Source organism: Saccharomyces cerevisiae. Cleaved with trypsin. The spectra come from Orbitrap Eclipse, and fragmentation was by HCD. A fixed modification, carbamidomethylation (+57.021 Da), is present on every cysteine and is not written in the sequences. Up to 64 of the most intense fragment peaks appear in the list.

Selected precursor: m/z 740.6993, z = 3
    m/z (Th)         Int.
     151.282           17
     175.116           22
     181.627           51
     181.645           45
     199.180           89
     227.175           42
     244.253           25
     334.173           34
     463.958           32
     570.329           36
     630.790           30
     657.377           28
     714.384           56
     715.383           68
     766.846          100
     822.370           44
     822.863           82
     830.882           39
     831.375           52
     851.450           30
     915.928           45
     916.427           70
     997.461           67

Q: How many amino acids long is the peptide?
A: It contains 21 residues.

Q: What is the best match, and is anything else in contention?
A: ILYGLQSANYDMHGSPGGLAR
Certainty: 99%

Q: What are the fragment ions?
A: y1 = 175.116, a2 = 199.180, b2 = 227.175, LYG internal = 334.173, y6 = 570.329, y12++ = 630.790, y7 = 657.377, y8 = 714.384, y15++ = 766.846, y16-NH3++ = 822.370, y16++ = 830.882, y9 = 851.450, y18++ = 915.928, y18++ isotope = 916.427, y19++ = 997.461